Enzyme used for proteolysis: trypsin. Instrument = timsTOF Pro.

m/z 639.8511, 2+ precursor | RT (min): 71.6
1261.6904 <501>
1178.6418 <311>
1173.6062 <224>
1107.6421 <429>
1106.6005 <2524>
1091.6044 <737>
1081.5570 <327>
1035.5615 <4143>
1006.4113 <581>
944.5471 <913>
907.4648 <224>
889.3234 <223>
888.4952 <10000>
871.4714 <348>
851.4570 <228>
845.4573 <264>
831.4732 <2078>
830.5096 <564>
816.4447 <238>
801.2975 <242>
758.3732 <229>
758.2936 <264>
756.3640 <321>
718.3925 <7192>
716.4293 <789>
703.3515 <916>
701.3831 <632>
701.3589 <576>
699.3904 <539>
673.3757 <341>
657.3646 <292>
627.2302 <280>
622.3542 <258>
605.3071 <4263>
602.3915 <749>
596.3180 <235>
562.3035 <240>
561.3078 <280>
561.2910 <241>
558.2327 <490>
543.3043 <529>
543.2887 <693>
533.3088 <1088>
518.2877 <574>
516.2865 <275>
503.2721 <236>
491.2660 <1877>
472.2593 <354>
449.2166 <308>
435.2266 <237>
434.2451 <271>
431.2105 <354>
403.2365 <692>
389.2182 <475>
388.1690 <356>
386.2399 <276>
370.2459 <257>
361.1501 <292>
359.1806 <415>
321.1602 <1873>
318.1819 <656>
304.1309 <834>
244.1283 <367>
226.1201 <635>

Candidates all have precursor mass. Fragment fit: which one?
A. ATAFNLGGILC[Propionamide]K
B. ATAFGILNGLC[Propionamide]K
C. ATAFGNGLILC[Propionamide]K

Chosen: B (ATAFGILNGLC[Propionamide]K).

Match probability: 99%
Matched peaks: 226.1201 (b3-H2O), 244.1283 (b3), 304.1309 (y2-NH3), 318.1819 (int(FGI)), 321.1602 (y2), 389.2182 (int(AFGI)), 434.2451 (y3), 491.2660 (y4), 518.2877 (y9++), 533.3088 (a6), 543.2887 (b6-H2O), 561.3078 (b6), 605.3071 (y5), 701.3589 (y6-NH3), 718.3925 (y6), 831.4732 (y7), 845.4573 (b9), 871.4714 (y8-NH3), 888.4952 (y8), 1035.5615 (y9), 1106.6005 (y10)